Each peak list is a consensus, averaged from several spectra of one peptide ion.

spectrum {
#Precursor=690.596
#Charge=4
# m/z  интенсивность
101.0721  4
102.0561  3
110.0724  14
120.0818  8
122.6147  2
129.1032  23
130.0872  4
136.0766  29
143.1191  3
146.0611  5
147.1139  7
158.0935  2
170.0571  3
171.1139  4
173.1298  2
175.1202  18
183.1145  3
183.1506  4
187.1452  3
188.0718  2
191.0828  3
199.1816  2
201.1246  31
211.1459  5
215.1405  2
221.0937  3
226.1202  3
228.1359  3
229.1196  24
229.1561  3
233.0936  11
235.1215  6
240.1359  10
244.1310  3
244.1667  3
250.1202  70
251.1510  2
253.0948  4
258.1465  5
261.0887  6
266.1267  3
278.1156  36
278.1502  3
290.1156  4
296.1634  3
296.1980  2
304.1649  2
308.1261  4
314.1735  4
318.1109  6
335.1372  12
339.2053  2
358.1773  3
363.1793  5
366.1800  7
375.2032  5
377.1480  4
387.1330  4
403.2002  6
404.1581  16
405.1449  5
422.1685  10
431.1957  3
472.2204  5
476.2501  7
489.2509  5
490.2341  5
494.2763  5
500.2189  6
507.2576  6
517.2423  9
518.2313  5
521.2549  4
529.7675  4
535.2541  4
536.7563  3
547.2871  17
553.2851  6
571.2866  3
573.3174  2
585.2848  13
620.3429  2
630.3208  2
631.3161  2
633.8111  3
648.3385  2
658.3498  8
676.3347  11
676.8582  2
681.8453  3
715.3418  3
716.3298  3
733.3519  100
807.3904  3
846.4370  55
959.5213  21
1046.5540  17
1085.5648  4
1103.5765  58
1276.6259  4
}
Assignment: FDEAIIN(+0.98)YVRRN(+0.98)YGSLIGEATAER, highly likely, 90%
Mods: deamidation on N7 and deamidation on N12
Elemental formula: C121H187N33O41
Intensity explained: 52%
Bonds covered: 11 of 23
Residues whose order the peaks leave open: F1-Y13
Fragment annotation: 102.0561 is Imm-E, 120.0818 is Imm-F, 136.0766 is Imm-Y, 143.1191 is internal IG-CO, 158.0935 is y1-NH3, 171.1139 is internal IG, 173.1298 is internal SL-CO, 175.1202 is y1, 183.1145 is internal SL-H2O, 201.1246 is internal SL, 221.0937 is internal YG, 226.1202 is internal ATA-H2O, 229.1196 is internal IN(+0.98), 240.1359 is internal GSL-H2O, 244.1310 is internal ATA, 258.1465 is internal GSL, 290.1156 is internal YGS-H2O, 296.1634 is internal EAI-H2O, 304.1649 is y2, 308.1261 is internal YGS, 314.1735 is internal EAI, 358.1773 is y3-NH3, 375.2032 is y3, 476.2501 is y4, 547.2871 is y5, 676.3347 is y6, 715.3418 is y7-H2O, 716.3298 is y7-NH3, 733.3519 is y7, 846.4370 is y8, 959.5213 is y9, 1046.5540 is y10, 1085.5648 is y11-H2O, 1103.5765 is y11

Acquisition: The sample under study is from Escherichia coli. Fragment ions were generated by HCD.